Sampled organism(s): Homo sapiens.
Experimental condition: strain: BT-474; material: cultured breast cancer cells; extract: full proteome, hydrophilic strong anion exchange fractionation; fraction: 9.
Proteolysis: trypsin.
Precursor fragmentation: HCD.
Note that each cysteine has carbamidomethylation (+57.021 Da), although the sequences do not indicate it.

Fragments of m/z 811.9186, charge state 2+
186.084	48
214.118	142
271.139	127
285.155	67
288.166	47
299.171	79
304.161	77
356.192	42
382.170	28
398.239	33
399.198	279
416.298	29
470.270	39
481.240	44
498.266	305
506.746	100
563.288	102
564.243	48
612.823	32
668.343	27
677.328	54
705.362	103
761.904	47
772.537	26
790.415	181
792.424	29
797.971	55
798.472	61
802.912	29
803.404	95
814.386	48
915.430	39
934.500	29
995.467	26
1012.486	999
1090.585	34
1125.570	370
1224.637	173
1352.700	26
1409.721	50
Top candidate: (carb)-GIGQVLPTHLMEER [99%]
PTMs: carbamylation on the N-terminus
Backbone bonds with an ion: 11 of 13
Protein: Focal adhesion kinase 1 (PTK2, Q05397)
Organism: Homo sapiens
Neutral mass: 1621.823 Da
Stretches of unproven order: M11-E12, E13-R14
Fragment assignments: 304.161 (y2 +ER), 564.243 (y4 +ME), 677.328 (y5 +L), 814.386 (y6 +H), 915.430 (y7 +T), 1012.486 (y8 +P), 506.746 (y8 2+), 1125.570 (y9 +L), 563.288 (y9 2+), 1224.637 (y10 +V), 612.823 (y10 2+), 1352.700 (y11 +Q), 1409.721 (y12 +G), 705.362 (y12 2+), 761.904 (y13 2+ +I), 214.118 (b2 +(carb)-GI), 271.139 (b3 +G), 399.198 (b4 +Q), 498.266 (b5 +V), 995.467 (y8-NH3), 668.343 (y11-NH3 2+), 382.170 (b4-NH3), 481.240 (b5-NH3), 792.424 (b8-NH3), 470.270 (a5), 802.912 (precursor-H2O 2+), 803.404 (precursor-NH3 2+), 285.155 (internal GQV), 299.171 (internal IGQ), 398.239 (internal IGQV)